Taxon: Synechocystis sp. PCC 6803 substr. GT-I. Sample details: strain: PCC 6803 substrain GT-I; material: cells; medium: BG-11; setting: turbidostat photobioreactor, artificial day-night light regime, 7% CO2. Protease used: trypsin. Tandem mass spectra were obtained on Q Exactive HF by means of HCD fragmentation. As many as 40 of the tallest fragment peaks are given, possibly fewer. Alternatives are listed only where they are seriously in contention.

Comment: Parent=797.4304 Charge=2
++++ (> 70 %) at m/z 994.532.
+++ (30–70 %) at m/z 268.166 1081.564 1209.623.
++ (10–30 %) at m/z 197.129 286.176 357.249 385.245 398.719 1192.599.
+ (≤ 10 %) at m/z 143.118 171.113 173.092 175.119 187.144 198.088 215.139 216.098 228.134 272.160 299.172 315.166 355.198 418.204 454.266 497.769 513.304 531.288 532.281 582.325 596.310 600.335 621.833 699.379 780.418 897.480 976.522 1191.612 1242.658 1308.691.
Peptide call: LTAVQSPTPPAINER (99%)
Elemental formula: C69H116N20O23 | Calculated monoisotopic mass: 1592.8522 Da | Error: -3.7 ppm | Explained intensity: 96% | Protein match: Slr1505 protein (slr1505, P73943) | Position in protein: 156-170 | Order taken from the database: L1-T2, P10-A11, N13-E14
Marked peaks: 143.118: AV-CO internal, 171.113: AV internal, 173.092: TA internal, 175.119: y1, 187.144: a2, 197.129: b2-H2O, 198.088: QS-H2O internal, 215.139: b2, 216.098: QS internal, 228.134: VQ internal, 268.166: b3-H2O, 272.160: TAV internal, 286.176: b3, 299.172: AVQ internal, 315.166: VQS internal, 357.249: a4, 385.245: b4, 398.719: y7++, 418.204: y3, 497.769: y9++, 513.304: b5, 531.288: y4, 532.281: y10-H2O++, 582.325: b6-H2O, 596.310: y11-H2O++, 600.335: b6, 699.379: y6, 780.418: b8-H2O, 897.480: y8, 976.522: y9-H2O, 994.532: y9, 1081.564: y10, 1191.612: y11-H2O, 1192.599: y11-NH3, 1209.623: y11, 1308.691: y12